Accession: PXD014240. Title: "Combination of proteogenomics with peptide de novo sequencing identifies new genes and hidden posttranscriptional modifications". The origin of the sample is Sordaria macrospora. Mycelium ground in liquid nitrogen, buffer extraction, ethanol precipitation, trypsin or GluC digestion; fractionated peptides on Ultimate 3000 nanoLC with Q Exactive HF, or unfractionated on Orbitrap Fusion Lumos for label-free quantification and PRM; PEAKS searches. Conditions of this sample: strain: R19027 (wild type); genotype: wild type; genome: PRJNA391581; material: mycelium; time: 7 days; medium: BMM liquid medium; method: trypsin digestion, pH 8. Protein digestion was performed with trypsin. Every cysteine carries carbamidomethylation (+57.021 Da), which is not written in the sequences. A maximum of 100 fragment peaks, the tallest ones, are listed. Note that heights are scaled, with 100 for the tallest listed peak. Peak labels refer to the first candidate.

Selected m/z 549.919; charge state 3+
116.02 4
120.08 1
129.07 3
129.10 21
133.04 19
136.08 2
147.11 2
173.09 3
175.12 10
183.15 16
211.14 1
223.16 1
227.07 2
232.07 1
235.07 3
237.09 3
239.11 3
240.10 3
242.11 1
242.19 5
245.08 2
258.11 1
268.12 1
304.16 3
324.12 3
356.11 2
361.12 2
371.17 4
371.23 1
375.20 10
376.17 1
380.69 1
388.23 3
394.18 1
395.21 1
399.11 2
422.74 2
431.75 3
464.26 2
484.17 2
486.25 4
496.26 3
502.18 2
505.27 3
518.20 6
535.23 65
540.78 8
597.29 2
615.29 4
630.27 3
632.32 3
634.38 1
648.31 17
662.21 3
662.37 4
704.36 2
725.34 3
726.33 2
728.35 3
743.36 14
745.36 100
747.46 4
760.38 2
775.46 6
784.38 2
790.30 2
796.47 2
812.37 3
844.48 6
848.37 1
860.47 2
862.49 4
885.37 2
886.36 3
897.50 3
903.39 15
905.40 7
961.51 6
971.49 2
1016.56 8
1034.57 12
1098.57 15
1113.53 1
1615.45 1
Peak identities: 175.12 (y1 +R); 304.16 (y2 +E); 375.20 (y3 +A); 535.23 (y4 +C); 268.12 (y4^2+); 648.31 (y5 +I); 745.36 (y6 +P); 905.40 (y7 +C); 242.19 (b2 +LK); 371.23 (b3 +E); 486.25 (b4 +D); 615.29 (b5 +E); 743.36 (b6 +Q); 903.39 (b7 +C); 1113.53 (b9 +PI); 518.20 (y4-NH3); 597.29 (b5-H2O); 725.34 (b6-H2O); 726.33 (b6-NH3); 885.37 (b7-H2O); 886.36 (b7-NH3); 183.15 (internal PI-CO); 211.14 (internal PI); 227.07 (internal ED-H2O); 232.07 (internal CA); 240.10 (internal EQ-H2O); 245.08 (internal ED); 258.11 (internal EQ); 361.12 (internal CAE); 371.17 (internal CPI); 502.18 (internal EDEQ); 133.04 (Imm-C(cam))
ID: LKEDEQCPICAER
Est. probability: 95%
Mods: only the fixed ones; Monoisotopic mass: 1646.7392 Da; Backbone bonds with an ion: 11 of 12; Protein match: RING-type domain-containing protein (SMACR_03886, A0A8S8ZMA0); Location: 125-137